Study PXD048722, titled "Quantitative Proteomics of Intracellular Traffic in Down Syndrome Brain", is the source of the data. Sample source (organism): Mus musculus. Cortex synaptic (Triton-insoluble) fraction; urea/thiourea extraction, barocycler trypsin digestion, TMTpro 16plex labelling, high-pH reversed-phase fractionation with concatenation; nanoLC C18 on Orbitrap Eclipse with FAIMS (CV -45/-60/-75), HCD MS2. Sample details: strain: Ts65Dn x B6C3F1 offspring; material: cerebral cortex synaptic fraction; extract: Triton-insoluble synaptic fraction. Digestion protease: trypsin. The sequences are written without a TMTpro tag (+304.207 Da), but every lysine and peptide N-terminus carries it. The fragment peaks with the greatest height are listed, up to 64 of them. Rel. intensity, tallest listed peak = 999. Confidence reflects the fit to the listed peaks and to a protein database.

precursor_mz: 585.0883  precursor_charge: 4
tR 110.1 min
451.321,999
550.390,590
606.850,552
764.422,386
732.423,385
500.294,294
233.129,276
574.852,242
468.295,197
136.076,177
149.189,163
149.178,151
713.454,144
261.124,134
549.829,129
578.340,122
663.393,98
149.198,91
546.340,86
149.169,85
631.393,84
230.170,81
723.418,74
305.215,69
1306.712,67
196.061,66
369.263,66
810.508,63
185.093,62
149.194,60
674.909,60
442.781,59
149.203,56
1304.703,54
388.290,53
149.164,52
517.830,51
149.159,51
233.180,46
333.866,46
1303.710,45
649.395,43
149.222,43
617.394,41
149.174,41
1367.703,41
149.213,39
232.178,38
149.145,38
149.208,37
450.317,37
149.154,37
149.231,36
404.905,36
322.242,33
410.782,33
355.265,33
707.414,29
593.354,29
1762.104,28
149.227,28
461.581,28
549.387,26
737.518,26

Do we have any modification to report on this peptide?
Yes; oxidation on M2.

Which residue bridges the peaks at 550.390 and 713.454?
Observed 163.064, residue mass 163.063, matched to tyrosine (Y).

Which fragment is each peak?
y(1) +K 451.32, y(2) +V 550.39, y(3) +Y 713.45, y(4) +P 810.51, b(1) +K 737.52, b(1)^2 369.26, b(2)^2 +M(ox) 442.78, b(3)^2 +D 500.29, b(4)^2 +V 549.83, b(5)^2 +G 578.34, b(6)^2 +G 606.85, b(7)^2 +L 663.39, b(9)^2 +SD 764.42, int(PY-CO) 233.13, int(PY) 261.12, Y immonium 136.08, whole tag 305.22

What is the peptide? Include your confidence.
KM(ox)DVGGLSDPYVK 99%

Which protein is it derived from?
Synaptotagmin-5 (Syt5, Q9R0N5), residues 268 to 280 (shared; other genes: 2).

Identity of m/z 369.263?
m/z 369.263: b(1)^2, the first residue (K), charge 2+.

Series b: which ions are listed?
b1, b2, b3, b4, b5, b6, b7 and b9.

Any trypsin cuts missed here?
Cleavage did not occur after K1; the total is 1.